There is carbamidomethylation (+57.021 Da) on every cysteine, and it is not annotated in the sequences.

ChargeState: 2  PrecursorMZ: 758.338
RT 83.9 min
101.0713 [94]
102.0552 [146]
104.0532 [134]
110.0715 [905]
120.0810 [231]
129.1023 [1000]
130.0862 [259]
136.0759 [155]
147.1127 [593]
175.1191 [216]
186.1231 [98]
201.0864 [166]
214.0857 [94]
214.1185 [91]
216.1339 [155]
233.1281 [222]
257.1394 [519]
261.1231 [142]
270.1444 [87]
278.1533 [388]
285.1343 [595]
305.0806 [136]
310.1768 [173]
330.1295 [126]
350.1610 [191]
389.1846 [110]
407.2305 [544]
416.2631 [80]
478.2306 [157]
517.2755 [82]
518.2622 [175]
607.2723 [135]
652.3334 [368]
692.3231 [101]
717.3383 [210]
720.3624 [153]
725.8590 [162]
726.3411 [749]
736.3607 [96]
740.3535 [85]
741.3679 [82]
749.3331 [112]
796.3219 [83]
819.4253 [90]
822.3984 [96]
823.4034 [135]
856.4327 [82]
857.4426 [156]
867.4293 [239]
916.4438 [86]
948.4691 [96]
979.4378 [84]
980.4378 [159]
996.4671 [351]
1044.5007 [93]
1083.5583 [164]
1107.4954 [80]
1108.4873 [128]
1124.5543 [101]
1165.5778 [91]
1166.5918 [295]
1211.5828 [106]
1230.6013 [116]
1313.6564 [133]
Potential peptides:
  (+27.99)-EM(+15.99)SKEFIEAEMK, high
Chemical formula: C64H102N14O24S2
Calculated mass: 1514.6633 Da
Intensity explained: 42%
Cleavages seen: 9 of 11
Protein: NAD(P) transhydrogenase, mitochondrial (Nnt, Q61941)
Protein's organism: Mus musculus
Neutral mass: 1514.661 Da
Stretches of unproven order: E1-M2, A9-E10
Annotated peaks:
m/z 102.06: imm E
m/z 104.05: imm M
m/z 120.08: imm F
m/z 129.10: y1-18
m/z 130.09: y1-17
m/z 147.11: y1
m/z 261.12: y2-17
m/z 278.15: y2
m/z 305.08: b2
m/z 330.13: internal-EAE
m/z 389.18: y3-18
m/z 478.23: y4
m/z 607.27: y5
m/z 720.36: y6
m/z 726.34: precursor-64^2+
m/z 749.33: precursor-18^2+
m/z 796.32: b6
m/z 867.43: y7
m/z 979.44: y8-17
m/z 996.47: y8
m/z 1124.55: y9
m/z 1211.58: y10

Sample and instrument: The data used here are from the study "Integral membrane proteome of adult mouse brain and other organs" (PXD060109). The sample analysed here came from Mus musculus. Proteins were proteolysed with trypsin.